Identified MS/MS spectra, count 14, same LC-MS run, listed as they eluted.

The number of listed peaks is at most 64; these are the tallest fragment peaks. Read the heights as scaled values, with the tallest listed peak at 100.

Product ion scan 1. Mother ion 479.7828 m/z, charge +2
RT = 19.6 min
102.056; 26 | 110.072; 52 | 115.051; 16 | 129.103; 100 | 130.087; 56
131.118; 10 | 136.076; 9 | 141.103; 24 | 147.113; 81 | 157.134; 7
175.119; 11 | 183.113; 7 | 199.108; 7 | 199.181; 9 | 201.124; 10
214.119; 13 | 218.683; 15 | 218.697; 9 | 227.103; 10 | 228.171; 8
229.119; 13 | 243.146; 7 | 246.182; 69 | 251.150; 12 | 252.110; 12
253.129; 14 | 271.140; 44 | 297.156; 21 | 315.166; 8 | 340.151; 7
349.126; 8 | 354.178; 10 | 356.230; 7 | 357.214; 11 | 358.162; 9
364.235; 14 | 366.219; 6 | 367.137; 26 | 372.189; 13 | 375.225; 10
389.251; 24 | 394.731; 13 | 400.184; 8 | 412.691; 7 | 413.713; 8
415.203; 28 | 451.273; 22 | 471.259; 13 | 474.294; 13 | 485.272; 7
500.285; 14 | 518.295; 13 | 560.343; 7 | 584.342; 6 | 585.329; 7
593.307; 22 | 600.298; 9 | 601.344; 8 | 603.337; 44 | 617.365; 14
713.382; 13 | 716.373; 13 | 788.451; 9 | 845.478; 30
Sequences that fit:
* IK[+114.0429]EVEVK - 99%
Peak annotations: 102.056 E immonium, 129.103 y(1)-18, 130.087 y(1)-17, 147.113 y(1), 228.171 y(2)-18, 246.182 y(2), 340.151 internal EVE-18, 356.230 b(2), 357.214 y(3)-18, 358.162 internal EVE, 375.225 y(3), 471.259 internal K[+114.0429]EV, 474.294 y(4), 485.272 b(3), 584.342 b(4), 585.329 y(5)-18, 600.298 internal K[+114.0429]EVE, 603.337 y(5), 713.382 b(5), 845.478 y(6)

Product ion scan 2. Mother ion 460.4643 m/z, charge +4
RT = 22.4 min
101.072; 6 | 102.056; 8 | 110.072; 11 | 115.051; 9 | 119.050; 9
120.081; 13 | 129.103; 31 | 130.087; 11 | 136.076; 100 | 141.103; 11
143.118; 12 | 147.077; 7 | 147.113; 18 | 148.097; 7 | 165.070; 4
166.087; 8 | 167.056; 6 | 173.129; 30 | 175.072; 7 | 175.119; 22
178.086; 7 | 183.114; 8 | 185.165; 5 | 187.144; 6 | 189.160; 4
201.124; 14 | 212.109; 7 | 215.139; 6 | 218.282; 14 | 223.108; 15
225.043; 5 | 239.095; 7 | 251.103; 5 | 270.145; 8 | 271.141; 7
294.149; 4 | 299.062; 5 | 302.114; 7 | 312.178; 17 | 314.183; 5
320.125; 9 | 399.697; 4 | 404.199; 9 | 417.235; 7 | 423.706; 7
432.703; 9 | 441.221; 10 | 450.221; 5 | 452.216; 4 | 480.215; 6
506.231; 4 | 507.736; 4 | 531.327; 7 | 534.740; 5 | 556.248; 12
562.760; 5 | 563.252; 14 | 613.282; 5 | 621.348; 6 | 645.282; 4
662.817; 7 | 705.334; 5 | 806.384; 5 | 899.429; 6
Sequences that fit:
* YSSIVM[+15.9949]QDTK[+114.0429]DEHR - 99%
Peak annotations: 101.072 Q immonium, 102.056 E immonium, 110.072 H immonium, 136.076 Y immonium, 175.119 y(1), 212.109 y(3)-18^2+, 223.108 a(2), 251.103 b(2), 312.178 y(2), 320.125 b(3)-18, 399.697 y(5)^2+, 441.221 y(3), 450.221 y(6)^2+, 507.736 y(7)^2+, 556.248 y(4), 562.760 y(8)-18^2+, 563.252 y(8)-17^2+, 613.282 y(9)-64^2+, 645.282 y(9)^2+, 899.429 y(6)

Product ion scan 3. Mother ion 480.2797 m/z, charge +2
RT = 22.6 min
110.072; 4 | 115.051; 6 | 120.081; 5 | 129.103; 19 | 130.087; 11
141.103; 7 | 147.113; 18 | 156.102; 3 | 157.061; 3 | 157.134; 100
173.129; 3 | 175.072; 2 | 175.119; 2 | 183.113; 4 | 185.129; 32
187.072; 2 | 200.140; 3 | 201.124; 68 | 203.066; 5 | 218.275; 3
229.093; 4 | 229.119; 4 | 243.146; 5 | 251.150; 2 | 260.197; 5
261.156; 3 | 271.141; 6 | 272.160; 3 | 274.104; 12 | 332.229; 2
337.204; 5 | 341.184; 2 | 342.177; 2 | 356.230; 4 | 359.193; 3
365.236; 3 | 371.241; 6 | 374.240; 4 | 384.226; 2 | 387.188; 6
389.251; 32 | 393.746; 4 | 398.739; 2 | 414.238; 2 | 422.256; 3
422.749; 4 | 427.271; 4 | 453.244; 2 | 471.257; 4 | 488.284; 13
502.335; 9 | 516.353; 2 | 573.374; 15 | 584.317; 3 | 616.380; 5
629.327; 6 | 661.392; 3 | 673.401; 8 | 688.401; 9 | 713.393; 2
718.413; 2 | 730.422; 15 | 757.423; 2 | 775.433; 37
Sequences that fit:
* ALSDAIK[+114.0429]K - 99%
Peak annotations: 129.103 y(1)-18, 130.087 y(1)-17, 147.113 y(1), 157.134 a(2), 173.129 internal LS-28, 175.072 internal SD-28, 183.113 internal LS-18, 185.129 b(2), 187.072 internal DA, 201.124 internal LS, 203.066 internal SD, 272.160 b(3), 274.104 internal SDA, 356.230 internal IK[+114.0429], 359.193 a(4), 371.241 y(2)-18, 387.188 b(4), 389.251 y(2), 502.335 y(3), 573.374 y(4), 688.401 y(5), 757.423 y(6)-18, 775.433 y(6)

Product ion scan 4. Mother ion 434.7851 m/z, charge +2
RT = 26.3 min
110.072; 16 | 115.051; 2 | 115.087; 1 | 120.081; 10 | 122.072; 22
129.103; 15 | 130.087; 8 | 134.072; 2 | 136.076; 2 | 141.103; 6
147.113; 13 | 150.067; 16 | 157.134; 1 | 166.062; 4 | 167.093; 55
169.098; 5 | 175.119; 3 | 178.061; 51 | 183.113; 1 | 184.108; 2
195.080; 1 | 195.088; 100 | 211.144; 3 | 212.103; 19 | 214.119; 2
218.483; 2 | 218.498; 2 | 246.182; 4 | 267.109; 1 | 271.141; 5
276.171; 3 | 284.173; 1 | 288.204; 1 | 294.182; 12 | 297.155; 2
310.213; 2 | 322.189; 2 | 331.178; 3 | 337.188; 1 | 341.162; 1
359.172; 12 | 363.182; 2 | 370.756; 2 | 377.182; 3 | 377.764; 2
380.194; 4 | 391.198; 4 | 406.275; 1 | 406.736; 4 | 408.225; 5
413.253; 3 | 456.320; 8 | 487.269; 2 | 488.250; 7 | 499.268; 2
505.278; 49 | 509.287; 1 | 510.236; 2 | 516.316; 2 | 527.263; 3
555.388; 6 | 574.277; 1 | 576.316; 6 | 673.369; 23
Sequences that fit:
* AK[+114.0429]VPIVK - 90%
Peak annotations: 129.103 y(1)-18, 130.087 y(1)-17, 147.113 y(1), 246.182 y(2), 297.155 b(2)-17, 413.253 b(3), 456.320 y(4), 555.388 y(5)

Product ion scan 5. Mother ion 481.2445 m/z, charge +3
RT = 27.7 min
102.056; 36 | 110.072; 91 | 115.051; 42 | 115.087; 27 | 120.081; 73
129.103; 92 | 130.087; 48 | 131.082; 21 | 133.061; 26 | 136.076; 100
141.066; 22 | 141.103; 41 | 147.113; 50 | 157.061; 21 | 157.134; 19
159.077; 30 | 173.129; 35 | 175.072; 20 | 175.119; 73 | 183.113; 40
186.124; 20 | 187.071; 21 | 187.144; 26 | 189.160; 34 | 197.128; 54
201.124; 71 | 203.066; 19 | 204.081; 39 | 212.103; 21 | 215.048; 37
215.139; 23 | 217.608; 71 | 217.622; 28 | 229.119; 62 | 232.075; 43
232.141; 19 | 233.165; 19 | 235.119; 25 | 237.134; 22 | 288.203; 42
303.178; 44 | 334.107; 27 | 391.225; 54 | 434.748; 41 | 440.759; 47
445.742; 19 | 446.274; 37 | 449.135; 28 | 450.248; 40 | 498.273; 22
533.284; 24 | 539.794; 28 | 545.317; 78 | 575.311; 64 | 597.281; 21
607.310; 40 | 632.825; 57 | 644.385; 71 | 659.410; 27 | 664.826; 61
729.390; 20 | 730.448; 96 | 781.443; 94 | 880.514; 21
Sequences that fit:
* IDAM[+15.9949]DVHVK[+114.0429]AGR - 99%
Peak annotations: 110.072 H immonium, 175.119 y(1), 201.124 a(2), 229.119 b(2), 232.141 y(2), 303.178 y(3), 334.107 internal DAM[+15.9949], 391.225 y(6)^2+, 440.759 y(7)^2+, 449.135 internal DAM[+15.9949]D, 498.273 y(8)^2+, 545.317 y(4), 575.311 y(10)-64^2+, 597.281 b(10)-17^2+, 607.310 y(10)^2+, 632.825 y(11)-64^2+, 644.385 y(5), 664.826 y(11)^2+, 781.443 y(6), 880.514 y(7)

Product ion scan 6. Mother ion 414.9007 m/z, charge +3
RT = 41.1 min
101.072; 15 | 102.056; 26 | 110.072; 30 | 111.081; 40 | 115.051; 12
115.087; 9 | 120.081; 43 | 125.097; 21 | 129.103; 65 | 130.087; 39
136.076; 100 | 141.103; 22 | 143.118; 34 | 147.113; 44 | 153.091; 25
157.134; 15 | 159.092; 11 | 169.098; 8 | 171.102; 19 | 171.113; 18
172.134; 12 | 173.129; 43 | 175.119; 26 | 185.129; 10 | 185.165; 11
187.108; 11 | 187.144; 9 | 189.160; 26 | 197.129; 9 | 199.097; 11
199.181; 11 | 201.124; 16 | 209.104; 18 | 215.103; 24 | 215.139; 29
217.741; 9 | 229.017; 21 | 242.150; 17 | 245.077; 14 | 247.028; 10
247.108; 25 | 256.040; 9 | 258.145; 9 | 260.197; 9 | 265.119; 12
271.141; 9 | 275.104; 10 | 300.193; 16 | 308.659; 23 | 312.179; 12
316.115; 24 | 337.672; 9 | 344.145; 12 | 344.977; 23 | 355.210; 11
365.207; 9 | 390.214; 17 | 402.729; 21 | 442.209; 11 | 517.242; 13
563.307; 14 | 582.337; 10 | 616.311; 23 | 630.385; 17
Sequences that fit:
* LTK[+114.0429]VAPEGWK - 90%
Peak annotations: 102.056 E immonium, 129.103 y(1)-18, 130.087 y(1)-17, 147.113 y(1), 159.092 W immonium, 187.144 a(2), 197.129 b(2)-18, 215.139 b(2), 308.659 y(5)^2+, 390.214 y(3), 616.311 y(5)

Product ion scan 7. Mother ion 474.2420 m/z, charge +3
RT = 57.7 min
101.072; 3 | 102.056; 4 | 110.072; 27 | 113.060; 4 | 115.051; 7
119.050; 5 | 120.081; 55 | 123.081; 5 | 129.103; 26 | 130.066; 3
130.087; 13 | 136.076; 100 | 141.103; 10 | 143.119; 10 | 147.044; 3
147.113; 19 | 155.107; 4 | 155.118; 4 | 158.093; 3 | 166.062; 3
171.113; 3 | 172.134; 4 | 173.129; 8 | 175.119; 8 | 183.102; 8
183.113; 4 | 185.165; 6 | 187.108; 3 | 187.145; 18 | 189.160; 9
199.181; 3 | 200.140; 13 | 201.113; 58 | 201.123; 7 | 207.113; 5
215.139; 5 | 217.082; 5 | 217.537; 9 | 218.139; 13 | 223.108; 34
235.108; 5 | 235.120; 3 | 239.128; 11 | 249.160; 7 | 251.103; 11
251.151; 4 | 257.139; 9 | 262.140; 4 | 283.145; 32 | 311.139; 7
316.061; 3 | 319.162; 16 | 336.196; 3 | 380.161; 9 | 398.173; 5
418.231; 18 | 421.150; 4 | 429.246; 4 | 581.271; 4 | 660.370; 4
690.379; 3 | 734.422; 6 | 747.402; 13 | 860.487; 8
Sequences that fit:
* YFSYLSK[+114.0429]VGDK - 99%
Peak annotations: 120.081 F immonium, 129.103 y(1)-18, 130.087 y(1)-17, 136.076 Y immonium, 147.113 y(1), 173.129 internal LS-28, 183.113 internal LS-18, 201.123 internal LS, 207.113 internal FS-28, 223.108 internal SY-28, 235.108 internal FS, 251.103 internal SY, 262.140 y(2), 283.145 a(2), 311.139 b(2), 319.162 y(3), 380.161 b(3)-18, 398.173 b(3), 418.231 y(4), 429.246 internal SK[+114.0429]V, 660.370 y(5), 747.402 y(6), 860.487 y(7)

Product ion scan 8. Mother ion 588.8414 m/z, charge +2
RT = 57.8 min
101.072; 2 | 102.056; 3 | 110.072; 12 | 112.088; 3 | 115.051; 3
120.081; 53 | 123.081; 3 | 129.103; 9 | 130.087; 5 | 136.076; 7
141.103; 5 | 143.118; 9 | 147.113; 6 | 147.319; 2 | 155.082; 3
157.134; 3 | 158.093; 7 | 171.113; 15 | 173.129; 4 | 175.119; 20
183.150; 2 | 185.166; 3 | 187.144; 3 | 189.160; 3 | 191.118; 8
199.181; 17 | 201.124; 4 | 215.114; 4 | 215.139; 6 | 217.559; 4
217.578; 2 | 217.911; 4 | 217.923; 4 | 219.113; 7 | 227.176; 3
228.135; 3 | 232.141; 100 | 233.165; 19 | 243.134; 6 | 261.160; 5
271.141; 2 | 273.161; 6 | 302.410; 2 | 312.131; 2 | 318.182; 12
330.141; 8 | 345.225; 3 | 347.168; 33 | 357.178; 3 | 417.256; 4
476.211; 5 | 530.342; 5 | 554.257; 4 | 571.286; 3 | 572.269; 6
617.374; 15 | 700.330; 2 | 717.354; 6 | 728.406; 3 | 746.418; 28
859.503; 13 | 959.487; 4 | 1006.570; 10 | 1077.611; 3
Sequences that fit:
* VAFIESLK[+114.0429]R - 99%
Peak annotations: 102.056 E immonium, 112.088 R-17 immonium, 120.081 F immonium, 143.118 a(2), 158.093 y(1)-17, 171.113 b(2), 175.119 y(1), 318.182 b(3), 417.256 y(2), 530.342 y(3), 617.374 y(4), 728.406 y(5)-18, 746.418 y(5), 859.503 y(6), 1006.570 y(7), 1077.611 y(8)

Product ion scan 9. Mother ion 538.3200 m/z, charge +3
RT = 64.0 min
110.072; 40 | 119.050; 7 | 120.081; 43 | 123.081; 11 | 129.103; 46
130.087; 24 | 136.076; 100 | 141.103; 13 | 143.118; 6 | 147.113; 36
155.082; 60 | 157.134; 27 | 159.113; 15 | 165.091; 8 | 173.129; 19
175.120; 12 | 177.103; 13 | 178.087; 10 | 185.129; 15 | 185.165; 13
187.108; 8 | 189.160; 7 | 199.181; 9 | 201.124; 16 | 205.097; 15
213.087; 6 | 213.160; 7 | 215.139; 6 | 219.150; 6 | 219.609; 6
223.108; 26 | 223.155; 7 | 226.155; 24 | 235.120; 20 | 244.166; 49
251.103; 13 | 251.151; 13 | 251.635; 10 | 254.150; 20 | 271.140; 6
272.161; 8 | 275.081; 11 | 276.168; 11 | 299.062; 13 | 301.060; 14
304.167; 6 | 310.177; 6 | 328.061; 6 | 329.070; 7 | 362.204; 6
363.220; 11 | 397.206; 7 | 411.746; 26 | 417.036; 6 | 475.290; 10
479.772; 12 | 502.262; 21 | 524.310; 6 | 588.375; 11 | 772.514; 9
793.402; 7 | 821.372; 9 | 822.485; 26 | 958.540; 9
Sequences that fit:
* LSK[+114.0429]VLPSHLITYK - 90%
Peak annotations: 110.072 H immonium, 129.103 y(1)-18, 130.087 y(1)-17, 136.076 Y immonium, 147.113 y(1), 173.129 a(2), 201.124 b(2), 310.177 y(2), 479.772 y(8)^2+, 524.310 y(4), 958.540 y(8)

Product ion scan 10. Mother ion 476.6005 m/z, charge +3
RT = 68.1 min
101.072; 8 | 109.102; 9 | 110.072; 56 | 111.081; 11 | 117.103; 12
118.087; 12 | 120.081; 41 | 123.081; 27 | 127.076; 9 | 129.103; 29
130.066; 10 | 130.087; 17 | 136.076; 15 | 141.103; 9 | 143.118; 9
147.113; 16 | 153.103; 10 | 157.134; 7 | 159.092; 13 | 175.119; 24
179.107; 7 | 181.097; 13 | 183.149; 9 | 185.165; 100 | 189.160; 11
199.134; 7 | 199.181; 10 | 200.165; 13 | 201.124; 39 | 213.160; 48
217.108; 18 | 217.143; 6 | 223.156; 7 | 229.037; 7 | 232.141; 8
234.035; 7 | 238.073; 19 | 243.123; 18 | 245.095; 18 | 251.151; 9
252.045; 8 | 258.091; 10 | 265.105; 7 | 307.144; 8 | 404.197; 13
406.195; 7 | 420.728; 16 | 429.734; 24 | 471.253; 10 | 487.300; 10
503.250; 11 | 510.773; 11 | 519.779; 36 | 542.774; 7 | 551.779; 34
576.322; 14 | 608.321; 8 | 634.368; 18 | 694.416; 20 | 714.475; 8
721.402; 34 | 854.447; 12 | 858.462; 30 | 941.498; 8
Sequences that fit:
* IVLPM[+15.9949]HSFAQLR - 99%
Peak annotations: 101.072 Q immonium, 110.072 H immonium, 120.081 F immonium, 175.119 y(1), 185.165 a(2), 213.160 b(2), 245.095 internal PM[+15.9949], 420.728 y(7)-18^2+, 429.734 y(7)^2+, 471.253 b(8)^2+, 487.300 y(4), 503.250 y(8)^2+, 519.779 y(9)-64^2+, 542.774 y(9)-18^2+, 551.779 y(9)^2+, 576.322 y(10)-64^2+, 608.321 y(10)^2+, 634.368 y(5), 721.402 y(6), 858.462 y(7), 941.498 b(8)

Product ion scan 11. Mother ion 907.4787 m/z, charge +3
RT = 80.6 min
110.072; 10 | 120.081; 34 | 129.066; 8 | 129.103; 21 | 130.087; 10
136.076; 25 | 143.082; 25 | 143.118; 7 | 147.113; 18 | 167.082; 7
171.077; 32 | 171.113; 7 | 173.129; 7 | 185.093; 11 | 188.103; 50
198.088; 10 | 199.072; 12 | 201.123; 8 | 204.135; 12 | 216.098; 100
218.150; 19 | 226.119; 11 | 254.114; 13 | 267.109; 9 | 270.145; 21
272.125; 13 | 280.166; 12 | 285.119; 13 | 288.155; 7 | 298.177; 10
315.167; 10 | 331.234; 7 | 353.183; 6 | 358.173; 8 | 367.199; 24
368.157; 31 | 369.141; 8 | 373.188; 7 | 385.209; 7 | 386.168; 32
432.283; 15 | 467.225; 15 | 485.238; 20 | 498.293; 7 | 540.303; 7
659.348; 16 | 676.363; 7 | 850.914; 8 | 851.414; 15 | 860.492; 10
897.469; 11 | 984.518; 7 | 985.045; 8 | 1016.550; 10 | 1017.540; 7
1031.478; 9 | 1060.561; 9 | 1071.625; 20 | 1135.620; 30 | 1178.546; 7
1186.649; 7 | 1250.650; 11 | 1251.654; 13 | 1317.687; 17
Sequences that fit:
* NTSTVVSPSLLEK[+114.0429]DPAFQM[+15.9949]ITIAK - 90%
Peak annotations: 120.081 F immonium, 129.103 y(1)-18, 130.087 y(1)-17, 147.113 y(1), 167.082 internal SP-18, 185.093 internal SP, 188.103 a(2), 198.088 b(2)-18, 199.072 b(2)-17, 201.123 y(2)-17, 216.098 b(2), 218.150 y(2), 254.114 internal SPS-18, 270.145 internal STV-18, 272.125 internal SPS, 280.166 internal PSL-18, 285.119 b(3)-18, 288.155 internal STV, 298.177 internal PSL, 331.234 y(3), 358.173 internal K[+114.0429]D, 385.209 internal SPSL, 386.168 b(4)-18, 432.283 y(4), 485.238 b(5)-18, 540.303 internal PSLLE, 1016.550 y(17)^2+, 1071.625 y(10)-64, 1135.620 y(10), 1186.649 y(11)-64, 1250.650 y(11), 1251.654 y(11) 13C

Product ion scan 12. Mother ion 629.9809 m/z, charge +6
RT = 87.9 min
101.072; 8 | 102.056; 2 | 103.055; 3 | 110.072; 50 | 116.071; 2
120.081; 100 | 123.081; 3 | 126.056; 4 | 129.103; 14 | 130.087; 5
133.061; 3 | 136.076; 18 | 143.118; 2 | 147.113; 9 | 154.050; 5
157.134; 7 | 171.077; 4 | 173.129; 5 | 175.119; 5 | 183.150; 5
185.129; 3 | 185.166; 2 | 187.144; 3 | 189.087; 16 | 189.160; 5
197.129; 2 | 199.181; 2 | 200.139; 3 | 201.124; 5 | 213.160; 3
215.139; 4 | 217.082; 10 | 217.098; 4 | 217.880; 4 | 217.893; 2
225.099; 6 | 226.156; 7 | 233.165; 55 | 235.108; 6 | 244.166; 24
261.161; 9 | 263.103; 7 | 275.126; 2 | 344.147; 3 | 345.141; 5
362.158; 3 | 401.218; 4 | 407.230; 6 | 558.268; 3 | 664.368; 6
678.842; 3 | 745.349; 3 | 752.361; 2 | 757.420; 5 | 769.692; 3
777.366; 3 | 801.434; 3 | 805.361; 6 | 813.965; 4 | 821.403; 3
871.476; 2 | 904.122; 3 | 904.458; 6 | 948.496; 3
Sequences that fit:
* FISEQVSHHPPISAFHSEGLNHDFLFHGSIYPK - 90%
Peak annotations: 101.072 Q immonium, 102.056 E immonium, 110.072 H immonium, 120.081 F immonium, 129.103 y(1)-18, 130.087 y(1)-17, 136.076 Y immonium, 147.113 y(1), 173.129 internal IS-28, 189.087 internal SE-28, 201.124 internal IS, 217.082 internal SE, 225.099 internal SH, 226.156 y(2)-18, 233.165 a(2), 235.108 internal DF-28, 244.166 y(2), 261.161 b(2), 263.103 internal DF, 275.126 internal HH, 344.147 internal SHH-18, 345.141 internal SEQ, 362.158 internal SHH, 401.218 y(7)^2+, 407.230 y(3), 664.368 y(6), 801.434 y(7), 904.122 y(24)^3+, 904.458 y(24)^3+ 13C, 948.496 y(8)

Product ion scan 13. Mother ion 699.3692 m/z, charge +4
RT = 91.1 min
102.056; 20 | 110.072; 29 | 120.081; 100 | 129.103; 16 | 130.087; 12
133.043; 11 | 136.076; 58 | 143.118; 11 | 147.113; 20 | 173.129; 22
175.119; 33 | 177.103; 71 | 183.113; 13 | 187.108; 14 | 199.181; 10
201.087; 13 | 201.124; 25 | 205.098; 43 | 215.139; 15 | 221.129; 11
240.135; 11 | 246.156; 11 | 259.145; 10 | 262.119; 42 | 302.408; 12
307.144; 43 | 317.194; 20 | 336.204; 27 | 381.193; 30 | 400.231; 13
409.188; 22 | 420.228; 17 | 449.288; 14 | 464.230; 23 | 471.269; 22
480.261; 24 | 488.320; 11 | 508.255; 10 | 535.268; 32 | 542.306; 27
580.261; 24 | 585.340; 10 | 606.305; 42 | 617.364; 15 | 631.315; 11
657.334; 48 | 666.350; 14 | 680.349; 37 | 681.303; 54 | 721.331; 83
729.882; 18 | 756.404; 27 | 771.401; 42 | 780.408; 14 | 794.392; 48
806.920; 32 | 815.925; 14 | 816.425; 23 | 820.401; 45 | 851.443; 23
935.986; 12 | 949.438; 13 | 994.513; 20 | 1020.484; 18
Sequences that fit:
* VVHLLNDQHM[+15.9949]GVVTAAVSLITC[+57.0215]LC[+57.0215]K - 99%
Peak annotations: 110.072 H immonium, 129.103 y(1)-18, 130.087 y(1)-17, 133.043 C(cam) immonium, 147.113 y(1), 307.144 y(2), 336.204 b(3), 420.228 y(3), 449.288 b(4), 580.261 y(4), 680.349 b(12)^2+, 681.303 y(5), 729.882 b(13)^2+, 771.401 b(14)-18^2+, 780.408 b(14)^2+, 794.392 y(6), 806.920 b(15)-18^2+, 815.925 b(15)^2+, 816.425 b(15)^2+ 13C, 851.443 b(16)^2+, 935.986 b(18)-17^2+, 994.513 y(8)

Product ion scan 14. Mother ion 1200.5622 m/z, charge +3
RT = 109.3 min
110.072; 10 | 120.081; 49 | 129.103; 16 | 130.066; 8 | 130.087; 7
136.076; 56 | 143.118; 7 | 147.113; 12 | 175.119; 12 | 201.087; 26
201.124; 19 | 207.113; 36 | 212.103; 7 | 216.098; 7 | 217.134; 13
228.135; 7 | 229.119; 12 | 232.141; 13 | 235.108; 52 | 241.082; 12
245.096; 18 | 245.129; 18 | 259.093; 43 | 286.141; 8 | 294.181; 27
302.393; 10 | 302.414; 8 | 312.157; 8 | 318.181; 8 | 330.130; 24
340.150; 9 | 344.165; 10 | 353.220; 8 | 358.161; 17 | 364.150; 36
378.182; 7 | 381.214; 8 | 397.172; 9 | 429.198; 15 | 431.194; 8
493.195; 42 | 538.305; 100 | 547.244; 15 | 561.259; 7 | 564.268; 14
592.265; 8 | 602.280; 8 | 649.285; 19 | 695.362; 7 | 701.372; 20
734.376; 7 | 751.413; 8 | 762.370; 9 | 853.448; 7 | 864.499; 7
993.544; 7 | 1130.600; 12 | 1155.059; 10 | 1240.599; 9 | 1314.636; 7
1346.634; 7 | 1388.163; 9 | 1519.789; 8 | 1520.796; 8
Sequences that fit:
* YAEEVGIFFTASGM[+15.9949]DEM[+15.9949]AVEFLHELNVPFFK - 90%
Peak annotations: 110.072 H immonium, 120.081 F immonium, 129.103 y(1)-18, 130.087 y(1)-17, 136.076 Y immonium, 147.113 y(1), 201.087 internal AE, 201.124 internal EV-28, 207.113 a(2), 216.098 internal ASG, 217.134 internal PF-28, 228.135 internal LN, 229.119 internal EV, 235.108 b(2), 241.082 internal EE-18, 245.129 internal PF, 259.093 internal EE, 286.141 internal EVG, 294.181 y(2), 318.181 internal GIF, 330.130 internal AEE, 340.150 internal EEV-18, 358.161 internal EEV, 364.150 b(3), 429.198 internal AEEV, 493.195 b(4), 538.305 y(4), 564.268 a(5), 592.265 b(5), 649.285 b(6), 734.376 a(7), 751.413 y(6), 762.370 b(7), 864.499 y(7), 993.544 y(8), 1130.600 y(9), 1519.789 y(12), 1520.796 y(12) 13C

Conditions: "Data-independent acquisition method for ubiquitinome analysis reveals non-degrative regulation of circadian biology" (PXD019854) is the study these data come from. Species sampled: Homo sapiens. The study develops a data-independent acquisition workflow for antibody-enriched diGly (ubiquitin remnant) peptides and applies it to TNF signaling and the circadian ubiquitinome in human cell lines. Sample conditions: strain: U2OS; material: cells; treatment: MG132 (proteasome inhibitor); dose: 10 µM; time: 4 h; medium: DMEM with 10% fetal bovine serum; extract: diGly (K-ε-GG) antibody enrichment; fraction: pool P1. The peptides come from proteins digested with trypsin. Spectra from Q Exactive, fragmentation method HCD.